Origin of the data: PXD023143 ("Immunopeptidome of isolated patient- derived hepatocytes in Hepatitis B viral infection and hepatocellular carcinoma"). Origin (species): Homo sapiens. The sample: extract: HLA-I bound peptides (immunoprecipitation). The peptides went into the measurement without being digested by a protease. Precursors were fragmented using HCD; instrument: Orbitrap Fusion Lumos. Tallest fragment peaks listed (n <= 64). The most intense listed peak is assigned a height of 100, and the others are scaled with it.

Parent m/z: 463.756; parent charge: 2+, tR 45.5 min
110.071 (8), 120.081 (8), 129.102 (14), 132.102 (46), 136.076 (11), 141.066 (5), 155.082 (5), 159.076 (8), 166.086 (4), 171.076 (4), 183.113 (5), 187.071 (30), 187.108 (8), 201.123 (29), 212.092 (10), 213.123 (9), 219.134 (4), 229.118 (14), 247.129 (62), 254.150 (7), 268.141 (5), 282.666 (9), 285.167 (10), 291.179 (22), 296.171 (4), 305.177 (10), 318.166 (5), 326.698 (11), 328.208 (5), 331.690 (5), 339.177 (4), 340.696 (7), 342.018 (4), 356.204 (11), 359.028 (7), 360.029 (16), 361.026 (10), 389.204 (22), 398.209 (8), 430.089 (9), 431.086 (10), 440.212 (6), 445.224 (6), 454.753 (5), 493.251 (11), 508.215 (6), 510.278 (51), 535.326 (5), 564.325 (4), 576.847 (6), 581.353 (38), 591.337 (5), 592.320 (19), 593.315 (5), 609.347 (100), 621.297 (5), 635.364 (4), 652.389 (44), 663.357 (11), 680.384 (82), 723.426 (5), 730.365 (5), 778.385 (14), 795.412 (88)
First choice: QRAPGVADL
Confidence: secure, 99%
Not ruled out: none in contention
Chemical formula: C39H67N13O13
Calculated mass: 925.4981 Da
Cleavages seen: 6 of 8
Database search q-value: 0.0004
Protein: Peroxisomal targeting signal 1 receptor (PEX5, P50542)
Organism: Homo sapiens
Observed mass: 925.497 Da
Explained peaks: 132.102 -> y1, 155.082 -> internal PG, 159.076 -> internal AD-CO, 187.071 -> internal AD, 229.118 -> y2-H2O, 247.129 -> y2, 254.150 -> internal PGV, 268.141 -> b2-NH3, 285.167 -> b2, 296.171 -> b6-H2O++, 305.177 -> b6++, 318.166 -> y3, 328.208 -> a3, 331.690 -> b7-H2O++, 339.177 -> b3-NH3, 340.696 -> b7++, 356.204 -> b3, 389.204 -> b8-H2O++, 398.209 -> b8++, 440.212 -> internal PGVAD, 454.753 -> p-H2O++, 493.251 -> b5-NH3, 510.278 -> b5, 581.353 -> a6, 591.337 -> b6-H2O, 592.320 -> b6-NH3, 609.347 -> b6, 652.389 -> a7, 663.357 -> b7-NH3, 680.384 -> b7, 778.385 -> b8-NH3, 795.412 -> b8